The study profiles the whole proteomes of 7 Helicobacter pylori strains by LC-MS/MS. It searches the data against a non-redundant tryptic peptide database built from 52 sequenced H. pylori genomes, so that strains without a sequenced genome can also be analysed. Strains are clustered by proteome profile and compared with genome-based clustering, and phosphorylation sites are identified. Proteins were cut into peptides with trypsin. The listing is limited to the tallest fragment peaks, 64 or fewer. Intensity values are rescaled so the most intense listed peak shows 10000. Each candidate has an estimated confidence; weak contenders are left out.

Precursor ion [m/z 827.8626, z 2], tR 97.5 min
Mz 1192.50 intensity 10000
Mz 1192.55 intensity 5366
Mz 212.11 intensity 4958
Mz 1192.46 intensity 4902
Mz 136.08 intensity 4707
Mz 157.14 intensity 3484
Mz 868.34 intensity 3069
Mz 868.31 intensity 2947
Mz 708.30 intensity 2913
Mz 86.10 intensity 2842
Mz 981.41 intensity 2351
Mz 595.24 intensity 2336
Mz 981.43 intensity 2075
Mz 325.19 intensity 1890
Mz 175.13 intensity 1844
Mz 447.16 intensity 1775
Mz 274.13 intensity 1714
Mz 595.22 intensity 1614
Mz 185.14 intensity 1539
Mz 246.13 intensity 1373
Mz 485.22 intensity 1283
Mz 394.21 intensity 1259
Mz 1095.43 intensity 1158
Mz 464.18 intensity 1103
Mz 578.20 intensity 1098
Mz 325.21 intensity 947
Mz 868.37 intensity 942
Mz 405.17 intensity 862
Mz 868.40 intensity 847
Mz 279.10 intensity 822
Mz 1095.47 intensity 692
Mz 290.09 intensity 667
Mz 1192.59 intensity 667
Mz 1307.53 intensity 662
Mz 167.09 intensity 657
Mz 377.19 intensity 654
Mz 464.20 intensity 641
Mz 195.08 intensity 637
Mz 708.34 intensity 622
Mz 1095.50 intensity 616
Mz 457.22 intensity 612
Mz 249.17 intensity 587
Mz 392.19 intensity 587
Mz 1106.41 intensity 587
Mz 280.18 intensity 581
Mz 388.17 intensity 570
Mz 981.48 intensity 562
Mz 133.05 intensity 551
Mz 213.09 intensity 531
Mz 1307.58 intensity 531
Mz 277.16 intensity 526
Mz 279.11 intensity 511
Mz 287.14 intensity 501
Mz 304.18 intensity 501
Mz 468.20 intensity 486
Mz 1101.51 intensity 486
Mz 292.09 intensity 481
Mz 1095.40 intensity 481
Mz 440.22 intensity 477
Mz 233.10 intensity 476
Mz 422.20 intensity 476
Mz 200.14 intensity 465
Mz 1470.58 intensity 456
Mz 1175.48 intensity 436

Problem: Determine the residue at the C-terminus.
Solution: R, arginine.

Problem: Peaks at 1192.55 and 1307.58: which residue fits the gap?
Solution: The step is 115.03; aspartate (D) has residue mass 115.03 and matches it.

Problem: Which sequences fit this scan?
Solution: ALYDPNLC(cam)IMC(cam)ER
Match confidence: 0.99

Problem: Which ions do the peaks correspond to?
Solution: y3 = 464.18, y4 = 595.24, y5 = 708.30, y6 = 868.34, y7 = 981.43, y8 = 1095.47, y9 = 1192.55, y10 = 1307.58, y11 = 1470.58, y2-NH3 = 287.14, y3-NH3 = 447.16, y4-NH3 = 578.20, y9-NH3 = 1175.48, int. PNL = 325.19, int. NLC(cam) = 388.17, int. DPNL = 440.22, int. PNLC(cam) = 485.22

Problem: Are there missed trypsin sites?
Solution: None were missed.

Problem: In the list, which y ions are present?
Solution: y3, y4, y5, y6, y7, y8, y9, y10 and y11.

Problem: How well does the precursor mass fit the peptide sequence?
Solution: The deviation from the calculated m/z of 827.8729 is -12.5 ppm.

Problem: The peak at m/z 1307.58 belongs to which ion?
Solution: m/z 1307.58 is identified as y10, representing the last 10 residues (DPNLCIMCER), charge 1+.